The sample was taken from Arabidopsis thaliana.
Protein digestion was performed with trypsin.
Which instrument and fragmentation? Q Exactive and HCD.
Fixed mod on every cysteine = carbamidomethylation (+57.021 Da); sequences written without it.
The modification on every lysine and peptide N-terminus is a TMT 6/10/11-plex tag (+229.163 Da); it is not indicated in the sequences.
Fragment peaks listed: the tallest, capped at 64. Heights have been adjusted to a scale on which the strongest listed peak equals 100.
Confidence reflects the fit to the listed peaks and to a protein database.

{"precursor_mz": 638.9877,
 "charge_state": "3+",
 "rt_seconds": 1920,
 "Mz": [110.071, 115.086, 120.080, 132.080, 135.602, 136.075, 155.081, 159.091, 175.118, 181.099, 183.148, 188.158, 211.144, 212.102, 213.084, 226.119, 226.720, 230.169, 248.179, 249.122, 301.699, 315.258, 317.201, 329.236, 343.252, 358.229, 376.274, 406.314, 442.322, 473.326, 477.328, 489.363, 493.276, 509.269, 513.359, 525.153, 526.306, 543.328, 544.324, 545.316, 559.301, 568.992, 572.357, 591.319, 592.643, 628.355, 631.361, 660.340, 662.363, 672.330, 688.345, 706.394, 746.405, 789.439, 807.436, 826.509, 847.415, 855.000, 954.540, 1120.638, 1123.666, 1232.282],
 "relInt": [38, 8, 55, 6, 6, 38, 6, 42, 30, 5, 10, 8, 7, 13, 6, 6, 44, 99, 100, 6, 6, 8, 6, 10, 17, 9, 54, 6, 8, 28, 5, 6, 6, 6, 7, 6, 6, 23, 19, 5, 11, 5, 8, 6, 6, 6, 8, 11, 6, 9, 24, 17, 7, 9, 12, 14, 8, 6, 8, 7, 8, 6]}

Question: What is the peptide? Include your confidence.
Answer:
1. QGGSEWSFTYPTGLR	0.99

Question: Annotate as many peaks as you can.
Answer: y1 (175.118), y5 (543.328), y6 (706.394), y7 (807.436), b1 (358.229), b4 (559.301), b5 (688.345), y5-NH3 (526.306), y7-H2O (789.439), imm(F) (120.080), imm(Y) (136.075), imm(W) (159.091), cleaved tag (230.169)

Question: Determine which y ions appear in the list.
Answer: y1, y5, y6 and y7.